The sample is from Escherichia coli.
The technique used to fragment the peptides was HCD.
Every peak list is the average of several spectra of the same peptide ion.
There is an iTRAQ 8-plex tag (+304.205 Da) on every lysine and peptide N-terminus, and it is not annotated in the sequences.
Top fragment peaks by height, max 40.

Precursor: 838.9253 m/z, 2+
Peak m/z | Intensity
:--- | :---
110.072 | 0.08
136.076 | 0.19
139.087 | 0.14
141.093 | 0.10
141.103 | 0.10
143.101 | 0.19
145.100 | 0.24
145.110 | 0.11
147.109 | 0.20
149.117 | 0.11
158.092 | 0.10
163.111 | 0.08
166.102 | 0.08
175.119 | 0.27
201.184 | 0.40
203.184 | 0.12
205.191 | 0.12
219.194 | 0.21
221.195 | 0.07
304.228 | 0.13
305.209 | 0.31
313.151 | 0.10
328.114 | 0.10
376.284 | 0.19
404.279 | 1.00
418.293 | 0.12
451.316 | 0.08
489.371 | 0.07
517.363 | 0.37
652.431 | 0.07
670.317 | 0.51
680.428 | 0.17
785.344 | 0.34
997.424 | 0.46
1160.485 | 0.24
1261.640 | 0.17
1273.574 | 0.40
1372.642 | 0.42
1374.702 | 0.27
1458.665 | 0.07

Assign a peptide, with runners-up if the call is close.
  VLYPDDSTYSGR, near certain, 99%

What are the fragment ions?
175.12 = y1, 670.32 = y6, 785.34 = y7, 997.42 = y9, 1160.49 = y10, 1273.57 = y11, 404.28 = b1, 517.36 = b2, 680.43 = b3, 158.09 = y1-NH3, 376.28 = a1, 489.37 = a2, 652.43 = a3, 328.11 = internal PDD, 136.08 = Y immonium, 305.21 = tag ion

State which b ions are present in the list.
b1, b2 and b3.

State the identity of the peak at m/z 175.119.
That peak, m/z 175.119, is y1: the last residue (R), charge 1+.